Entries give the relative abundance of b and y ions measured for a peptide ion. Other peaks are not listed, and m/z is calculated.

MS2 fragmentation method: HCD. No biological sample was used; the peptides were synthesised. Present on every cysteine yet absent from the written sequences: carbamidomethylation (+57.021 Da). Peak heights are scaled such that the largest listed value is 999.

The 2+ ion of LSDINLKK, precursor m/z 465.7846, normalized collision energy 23
147.113 <260> "y1"
201.123 <370> "b2"
275.208 <70> "y2"
316.150 <110> "b3"
365.727 <110> "y6++"
388.292 <30> "y3"
409.243 <440> "y7++"
429.234 <40> "b4"
502.335 <150> "y4"
543.277 <60> "b5"
615.419 <190> "y5"
656.361 <60> "b6"
730.446 <809> "y6"
784.456 <40> "b7"
817.478 <999> "y7"

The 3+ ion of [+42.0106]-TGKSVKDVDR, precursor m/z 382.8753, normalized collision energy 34
175.119 <689> "y1"
195.111 <10> "y3++"
290.146 <220> "y2"
316.672 <140> "y5++"
329.182 <40> "b3"
366.206 <30> "y6++"
379.706 <20> "b7++"
389.214 <629> "y3"
409.722 <150> "y7++"
416.214 <90> "b4"
473.769 <60> "y8++"
486.753 <20> "b9++"
502.280 <230> "y9++"
504.241 <999> "y4"
515.282 <30> "b5"
632.336 <370> "y5"
731.405 <120> "y6"
818.437 <310> "y7"

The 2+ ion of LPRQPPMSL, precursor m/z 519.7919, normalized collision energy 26
132.102 <210> "y1"
211.144 <20> "b2"
219.134 <829> "y2"
248.156 <10> "b4++"
296.682 <180> "b5++"
345.208 <240> "b6++"
367.245 <50> "b3"
410.729 <230> "b7++"
447.227 <110> "y4"
454.245 <420> "b8++"
463.250 <500> "y8++"
495.304 <360> "b4"
544.280 <310> "y5"
592.357 <120> "b5"
820.450 <999> "b7"
828.440 <120> "y7"
907.482 <260> "b8"
925.492 <250> "y8"

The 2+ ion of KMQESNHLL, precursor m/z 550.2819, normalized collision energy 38
132.102 <37> "y1"
245.186 <160> "y2"
260.143 <123> "b2"
382.245 <222> "y3"
388.201 <86> "b3"
428.193 <432> "b7++"
484.735 <25> "b8++"
496.288 <49> "y4"
517.244 <74> "b4"
583.320 <74> "y5"
604.276 <74> "b5"
712.362 <74> "y6"
718.319 <999> "b6"
855.378 <506> "b7"
971.461 <148> "y8"

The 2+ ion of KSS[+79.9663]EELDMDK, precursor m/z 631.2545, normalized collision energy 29
147.113 <920> "y1"
216.134 <412> "b2"
262.140 <555> "y2"
393.180 <999> "y3"
508.207 <412> "y4"
621.291 <397> "y5"
641.218 <190> "b5"
750.334 <602> "y6"
869.329 <571> "b7"
879.376 <618> "y7"
1000.369 <270> "b8"
1046.375 <190> "y8"
1115.396 <349> "b9"
1133.407 <238> "y9"

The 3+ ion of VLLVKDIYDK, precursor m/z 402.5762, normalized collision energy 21
147.113 <20> "y1"
213.160 <190> "b2"
262.140 <20> "y2"
326.244 <20> "b3"
391.208 <70> "y6++"
425.203 <30> "y3"
440.742 <120> "y7++"
497.284 <999> "y8++"
538.287 <20> "y4"
553.826 <490> "y9++"
653.314 <50> "y5"
781.409 <110> "y6"
880.477 <30> "y7"

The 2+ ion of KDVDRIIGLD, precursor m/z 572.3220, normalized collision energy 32
134.045 <80> "y1"
244.129 <90> "b2"
247.129 <90> "y2"
304.150 <50> "y3"
307.666 <50> "b5++"
343.198 <30> "b3"
364.208 <50> "b6++"
417.234 <30> "y4"
420.751 <160> "b7++"
449.261 <170> "b8++"
458.225 <40> "b4"
505.803 <200> "b9++"
614.326 <110> "b5"
686.420 <150> "y6"
727.410 <140> "b6"
801.446 <220> "y7"
840.494 <230> "b7"
897.515 <310> "b8"
900.515 <539> "y8"
1010.599 <50> "b9"
1015.542 <999> "y9"

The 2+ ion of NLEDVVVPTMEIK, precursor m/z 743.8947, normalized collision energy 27
147.113 <30> "y1"
228.134 <549> "b2"
260.197 <40> "y2"
357.177 <250> "b3"
389.239 <30> "y3"
472.204 <340> "b4"
520.280 <30> "y4"
571.272 <250> "b5"
621.328 <20> "y5"
670.341 <170> "b6"
718.380 <999> "y6"
769.409 <50> "b7"
817.449 <609> "y7"
916.517 <819> "y8"
1015.586 <190> "y9"
1130.613 <470> "y10"
1259.655 <490> "y11"

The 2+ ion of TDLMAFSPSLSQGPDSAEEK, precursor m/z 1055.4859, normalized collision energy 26
147.113 <30> "y1"
330.166 <190> "b3"
461.206 <60> "b4"
476.235 <40> "y4"
532.244 <130> "b5"
672.818 <60> "y13++"
679.312 <160> "b6"
716.334 <50> "y14++"
766.344 <60> "b7"
775.347 <70> "y7"
832.368 <290> "y8"
1047.459 <320> "y10"
1247.575 <70> "y12"
1344.628 <999> "y13"
1431.660 <599> "y14"
1432.678 <70> "b14"
1578.728 <320> "y15"
1649.765 <140> "y16"